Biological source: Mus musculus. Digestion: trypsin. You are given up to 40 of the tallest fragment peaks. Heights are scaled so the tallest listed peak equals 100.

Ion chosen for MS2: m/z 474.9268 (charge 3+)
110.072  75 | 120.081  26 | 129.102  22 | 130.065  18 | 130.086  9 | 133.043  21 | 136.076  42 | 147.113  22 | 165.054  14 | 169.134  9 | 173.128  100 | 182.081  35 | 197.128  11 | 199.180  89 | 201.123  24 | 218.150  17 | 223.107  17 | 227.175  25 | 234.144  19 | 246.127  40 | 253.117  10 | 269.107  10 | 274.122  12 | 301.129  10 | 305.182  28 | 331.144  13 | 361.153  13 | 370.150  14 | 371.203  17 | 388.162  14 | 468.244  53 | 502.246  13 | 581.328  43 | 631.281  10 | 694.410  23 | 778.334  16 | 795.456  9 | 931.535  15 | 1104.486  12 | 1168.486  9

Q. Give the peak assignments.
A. 147.11 = y1, 218.15 = y2, 305.18 = y3, 468.24 = y4, 581.33 = y5, 694.41 = y6, 795.46 = y7, 201.12 = b2, 361.15 = b3, 129.10 = y1-H2O, 130.09 = y1-NH3, 173.13 = a2, 246.13 = int(LC(cam)-CO), 274.12 = int(LC(cam)), 331.14 = int(C(cam)LG), 133.04 = Imm-C(cam), 136.08 = Imm-Y

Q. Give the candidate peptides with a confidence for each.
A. SLC(cam)LGPTLIYSAK
Estimated probability: 99%
Likely co-fragmented peptide: LLLSYHGWM(ox)FEMHSK (4+, m/z 474.48): 227.18 = b2, 234.14 = y2, 371.20 = y3, 502.25 = y4, 631.28 = y5, 1168.49 = y9